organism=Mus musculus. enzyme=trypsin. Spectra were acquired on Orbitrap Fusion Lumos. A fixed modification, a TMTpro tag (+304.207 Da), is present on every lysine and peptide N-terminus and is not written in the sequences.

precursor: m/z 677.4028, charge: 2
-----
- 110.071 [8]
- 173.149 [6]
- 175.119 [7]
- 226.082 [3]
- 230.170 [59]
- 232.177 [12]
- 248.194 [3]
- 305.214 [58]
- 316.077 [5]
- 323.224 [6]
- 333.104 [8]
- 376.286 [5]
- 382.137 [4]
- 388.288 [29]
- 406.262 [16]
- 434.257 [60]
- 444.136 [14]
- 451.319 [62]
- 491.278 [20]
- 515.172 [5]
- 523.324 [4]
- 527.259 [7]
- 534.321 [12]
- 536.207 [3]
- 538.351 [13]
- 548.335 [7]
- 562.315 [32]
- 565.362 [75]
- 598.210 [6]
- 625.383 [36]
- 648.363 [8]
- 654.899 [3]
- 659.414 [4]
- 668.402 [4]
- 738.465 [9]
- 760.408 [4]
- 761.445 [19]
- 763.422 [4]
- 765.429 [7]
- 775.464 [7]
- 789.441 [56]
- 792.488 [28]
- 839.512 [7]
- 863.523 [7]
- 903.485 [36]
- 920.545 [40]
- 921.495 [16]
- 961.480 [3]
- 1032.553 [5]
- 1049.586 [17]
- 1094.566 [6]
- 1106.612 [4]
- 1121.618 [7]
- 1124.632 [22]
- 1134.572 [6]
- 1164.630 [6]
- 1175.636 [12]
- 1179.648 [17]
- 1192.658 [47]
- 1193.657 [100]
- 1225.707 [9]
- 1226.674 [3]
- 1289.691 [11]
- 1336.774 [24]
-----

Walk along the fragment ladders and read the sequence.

A neutral mass of 1352.791 Da follows from the precursor at m/z 677.4028 with charge 2+.

y-ion series, C-terminus onward, starting at 19.018 (water plus a proton):
y1 451.319: +432.301 = K(+304.21)
y2 565.362: +114.043 = N
y4 792.488: +227.126 = a gap that could be A + R, or L/I + N, or Q + V
y5 863.523: +71.035 = A
y6 920.545: +57.022 = G
Final y -> MH+: 433.25 = E with the terminal +304.21

b ions in order from the N-terminus, measured from a proton (1.007):
b1 434.257: +433.250 = E with the terminal +304.21
b2 491.278: +57.021 = G
b3 562.315: +71.037 = A
b5 789.441: +227.126 = a gap that could be A + R, or L/I + N, or Q + V
b6 903.485: +114.044 = N
What remains between the final b ion and the whole peptide (MH+, less water)? 432.30 = K(+304.21)

So far the sequence reads EGA<gap 227.126>NK, with masses in place of the unread parts.

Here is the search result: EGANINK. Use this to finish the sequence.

NI accounts for the 227.126 gap (calc. 227.127).
The peptide's calculated mass is 1352.791 Da.

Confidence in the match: 98%
Annotation:
305.214: cleaved tag
406.262: a1
434.257: b1
451.319: y1
491.278: b2
534.321: a3
548.335: y2-NH3
562.315: b3
565.362: y2
668.402: precursor-H2O^2+
761.445: a5
775.464: y4-NH3
789.441: b5
792.488: y4
863.523: y5
903.485: b6
920.545: y6